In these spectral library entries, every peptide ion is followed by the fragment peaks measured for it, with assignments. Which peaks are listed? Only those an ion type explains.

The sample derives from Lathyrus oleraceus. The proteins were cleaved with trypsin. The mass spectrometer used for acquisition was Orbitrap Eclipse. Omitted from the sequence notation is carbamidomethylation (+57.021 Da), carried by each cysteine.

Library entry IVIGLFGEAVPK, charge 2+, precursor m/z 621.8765
	{86.096, 40%} <imm(L/I)>
	{120.081, 19%} <imm(F)>
	{129.102, 7%} <y(1)-H2O>
	{147.113, 9%} <y(1)>
	{171.113, 7%} <internal-IG>
	{185.165, 100%} <a(2)>
	{213.160, 59%} <b(2)>
	{226.155, 9%} <y(2)-H2O>
	{244.166, 63%} <y(2)>
	{284.197, 10%} <internal-IGL>
	{343.234, 6%} <y(3)>
	{355.271, 7%} <a(4)>
	{383.266, 15%} <b(4)>
	{405.178, 12%} <internal-FGEA>
	{414.271, 7%} <y(4)>
	{600.335, 26%} <y(6)>
	{747.404, 35%} <y(7)>
	{860.487, 12%} <y(8)>
	{917.509, 56%} <y(9)>
	{1030.590, 55%} <y(10)>
How sure: 0.99

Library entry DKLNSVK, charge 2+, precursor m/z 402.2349
	{72.080, 9%} <imm(V)>
	{84.080, 64%} <imm(K-NH3)>
	{86.096, 17%} <imm(L/I)>
	{88.039, 6%} <a(1)>
	{129.102, 100%} <y(1)-H2O>
	{130.086, 32%} <y(1)-NH3>
	{147.112, 35%} <y(1)>
	{226.118, 19%} <b(2)-H2O>
	{228.134, 6%} <internal-LN>
	{244.129, 9%} <b(2)>
	{246.181, 8%} <y(2)>
	{297.156, 9%} <internal-LNS-H2O>
	{315.167, 10%} <internal-LNS>
	{333.213, 11%} <y(3)>
	{336.208, 15%} <y(6)-NH3 2+>
	{339.203, 7%} <b(3)-H2O>
	{344.721, 18%} <y(6) 2+>
	{357.214, 6%} <b(3)>
	{393.230, 7%} <precursor-H2O 2+>
	{393.722, 7%} <precursor-NH3 2+>
	{430.229, 6%} <y(4)-NH3>
	{447.257, 19%} <y(4)>
	{558.291, 7%} <b(5)>
	{560.341, 56%} <y(5)>
How sure: 0.99

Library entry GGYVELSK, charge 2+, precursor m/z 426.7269
	{84.044, 2%} <imm(E-H2O)>
	{84.081, 9%} <imm(K-NH3)>
	{86.096, 9%} <imm(L/I)>
	{87.055, 8%} <a(2)>
	{115.050, 4%} <b(2)>
	{129.102, 12%} <y(1)-H2O>
	{130.086, 7%} <y(1)-NH3>
	{136.075, 100%} <imm(Y)>
	{147.113, 11%} <y(1)>
	{173.129, 2%} <internal-LS-CO>
	{193.097, 13%} <internal-GY-CO>
	{201.123, 5%} <internal-LS>
	{215.139, 3%} <internal-EL-CO>
	{216.134, 6%} <y(2)-H2O>
	{221.092, 1%} <internal-GY>
	{229.119, 10%} <internal-VE>
	{234.145, 27%} <y(2)>
	{235.144, 15%} <internal-YV-CO>
	{243.134, 1%} <internal-EL>
	{263.139, 4%} <internal-YV>
	{278.114, 7%} <b(3)>
	{329.219, 2%} <y(3)-H2O>
	{342.203, 3%} <internal-VEL>
	{347.229, 17%} <y(3)>
	{369.706, 1%} <y(6) 2+>
	{392.182, 4%} <internal-YVE>
	{429.235, 1%} <internal-VELS>
	{458.261, 13%} <y(4)-H2O>
	{476.272, 28%} <y(4)>
	{557.330, 2%} <y(5)-H2O>
	{575.340, 36%} <y(5)>
	{738.403, 5%} <y(6)>
How sure: 0.99

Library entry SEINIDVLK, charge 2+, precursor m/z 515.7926
	{84.044, 3%} <imm(E-H2O)>
	{84.081, 8%} <imm(K-NH3)>
	{86.096, 46%} <imm(L/I)>
	{102.055, 3%} <imm(E)>
	{129.102, 16%} <y(1)-H2O>
	{130.086, 9%} <y(1)-NH3>
	{147.113, 17%} <y(1)>
	{189.087, 100%} <a(2)>
	{200.139, 9%} <internal-IN-CO>
	{217.082, 83%} <b(2)>
	{228.134, 22%} <internal-IN>
	{260.197, 19%} <y(2)>
	{328.187, 9%} <internal-IDV>
	{330.166, 4%} <b(3)>
	{343.162, 19%} <internal-NID>
	{359.265, 17%} <y(3)>
	{407.756, 4%} <y(7) 2+>
	{442.230, 27%} <internal-NIDV>
	{444.209, 3%} <b(4)>
	{456.246, 12%} <internal-INID>
	{474.292, 29%} <y(4)>
	{587.376, 29%} <y(5)>
	{684.392, 10%} <y(6)-NH3>
	{701.419, 90%} <y(6)>
	{814.502, 96%} <y(7)>
	{925.534, 4%} <y(8)-H2O>
How sure: 0.99

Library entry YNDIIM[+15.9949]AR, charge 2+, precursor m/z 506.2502
	{86.096, 8%} <imm(L/I)>
	{136.075, 100%} <imm(Y)>
	{175.119, 7%} <y(1)>
	{230.077, 3%} <internal-ND>
	{246.156, 5%} <y(2)>
	{250.118, 4%} <a(2)>
	{261.087, 11%} <b(2)-NH3>
	{278.113, 13%} <b(2)>
	{329.193, 6%} <y(3)-CH4SO>
	{376.114, 8%} <b(3)-NH3>
	{393.140, 19%} <b(3)>
	{393.192, 13%} <y(3)>
	{442.277, 29%} <y(4)-CH4SO>
	{555.361, 15%} <y(5)-CH4SO>
	{619.359, 15%} <y(5)>
	{670.387, 38%} <y(6)-CH4SO>
	{734.386, 31%} <y(6)>
	{784.430, 19%} <y(7)-CH4SO>
	{831.401, 4%} <y(7)-NH3>
	{848.428, 17%} <y(7)>
How sure: 0.99

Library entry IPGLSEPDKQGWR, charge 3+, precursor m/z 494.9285
	{175.119, 25%} <y(1)>
	{418.220, 24%} <y(3)>
	{443.731, 59%} <y(7) 2+>
	{457.235, 82%} <y(12) 3+>
	{546.277, 33%} <y(4)>
	{608.315, 22%} <y(10) 2+>
	{636.823, 100%} <y(11) 2+>
	{674.376, 28%} <y(5)>
	{685.350, 58%} <y(12) 2+>
	{886.455, 72%} <y(7)>
	{1102.534, 28%} <y(9)>
How sure: 0.99